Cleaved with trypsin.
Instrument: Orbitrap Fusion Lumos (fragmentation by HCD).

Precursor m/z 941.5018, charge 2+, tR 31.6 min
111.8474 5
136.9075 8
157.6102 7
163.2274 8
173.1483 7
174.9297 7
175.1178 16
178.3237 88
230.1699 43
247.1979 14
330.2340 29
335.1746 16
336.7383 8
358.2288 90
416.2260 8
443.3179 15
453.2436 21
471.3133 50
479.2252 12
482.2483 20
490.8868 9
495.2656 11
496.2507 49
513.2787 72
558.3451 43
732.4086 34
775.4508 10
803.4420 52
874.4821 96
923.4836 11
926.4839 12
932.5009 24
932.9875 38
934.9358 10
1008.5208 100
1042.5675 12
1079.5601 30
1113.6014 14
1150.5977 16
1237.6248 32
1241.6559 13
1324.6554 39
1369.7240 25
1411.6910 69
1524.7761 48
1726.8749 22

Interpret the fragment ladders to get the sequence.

Charge 2+ and m/z 941.5018 put the neutral mass of the precursor at 1880.989 Da.

y ladder from the C-terminus, baseline water + proton = 19.018:
y1 175.1178: +156.1000 = R
y ion 416.2260: +241.1082 = an open gap
y ion 513.2787: +97.0527 = P
y ion 1008.5208: +495.2421 = an open gap
y ion 1079.5601: +71.0393 = A
y ion 1150.5977: +71.0376 = A
y ion 1237.6248: +87.0271 = S
y ion 1324.6554: +87.0306 = S
y ion 1411.6910: +87.0356 = S
y ion 1524.7761: +113.0851 = L/I
The gap from the last y ion to the whole peptide (MH+) is 357.22, which corresponds to Q with the terminal +229.16

b fragments, read from the N-terminus, starting with one proton (1.007):
b1 358.2288: +357.2215 = Q with the terminal +229.16
b2 471.3133: +113.0845 = L/I
b3 558.3451: +87.0318 = S
b5 732.4086: +174.0635 = a gap consistent with S + S
b6 803.4420: +71.0334 = A
b7 874.4821: +71.0401 = A
b9 1042.5675: +168.0854 = a gap (could be A + P, in either order)
b10 1113.6014: +71.0339 = A
b11 1241.6559: +128.0545 = Q
b12 1369.7240: +128.0681 = Q

That gives [TMT6plex]-QLSSSAA<gap 168.0854>AQQP<gap 241.1082>R; these steps do not settle the rest. L is written for L/I.

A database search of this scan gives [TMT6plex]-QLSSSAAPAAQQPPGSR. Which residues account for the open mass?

168.0854 = PA (calculated 168.090)
241.1082 = PGS (calculated 241.106)
Its calculated mass is 1880.991 Da, and the precursor gives 1880.989.

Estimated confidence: firm
Matched peaks:
  1008.5208 y10
  874.4821 b7
  358.2288 b1
  513.2787 y5
  1411.6910 y15
  803.4420 b6
  471.3133 b2
  496.2507 y5-NH3
  1524.7761 y16
  230.1699 whole tag
  558.3451 b3
  1324.6554 y14
  932.9875 p-NH3^2
  732.4086 b5
  1237.6248 y13
  1079.5601 y11
  330.2340 a1
  1369.7240 b12
  932.5009 p-H2O^2
  175.1178 y1
  1150.5977 y12
  443.3179 a2
  1113.6014 b10
  1241.6559 b11
  1042.5675 b9
  495.2656 y5-H2O
  775.4508 a6
  416.2260 y4